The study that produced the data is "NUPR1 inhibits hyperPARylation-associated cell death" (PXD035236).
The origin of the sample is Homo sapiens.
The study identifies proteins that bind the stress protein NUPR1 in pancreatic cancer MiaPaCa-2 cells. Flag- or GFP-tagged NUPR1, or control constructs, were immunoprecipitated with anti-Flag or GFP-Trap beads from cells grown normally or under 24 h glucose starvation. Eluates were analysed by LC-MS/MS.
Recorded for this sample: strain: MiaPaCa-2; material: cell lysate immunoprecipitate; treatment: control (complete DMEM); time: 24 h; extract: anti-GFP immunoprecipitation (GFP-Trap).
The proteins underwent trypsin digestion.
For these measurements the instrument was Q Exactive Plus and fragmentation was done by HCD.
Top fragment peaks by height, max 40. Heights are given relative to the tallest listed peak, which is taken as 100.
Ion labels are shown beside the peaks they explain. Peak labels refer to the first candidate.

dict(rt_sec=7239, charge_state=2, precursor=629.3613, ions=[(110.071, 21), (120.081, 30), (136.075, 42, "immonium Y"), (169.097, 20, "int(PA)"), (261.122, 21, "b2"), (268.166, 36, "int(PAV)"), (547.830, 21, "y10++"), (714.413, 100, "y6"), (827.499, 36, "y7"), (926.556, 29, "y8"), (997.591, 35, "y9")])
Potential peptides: {"YPAVLPEITVR": "confident, 99%"}
Chemical formula: C59H96N14O16
Theoretical neutral mass: 1256.7129 Da
Error: -3.8 ppm
Cleavages seen: 5 of 10
Source protein: RWD domain-containing protein 2B (RWDD2B, P57060)
Location: 111-121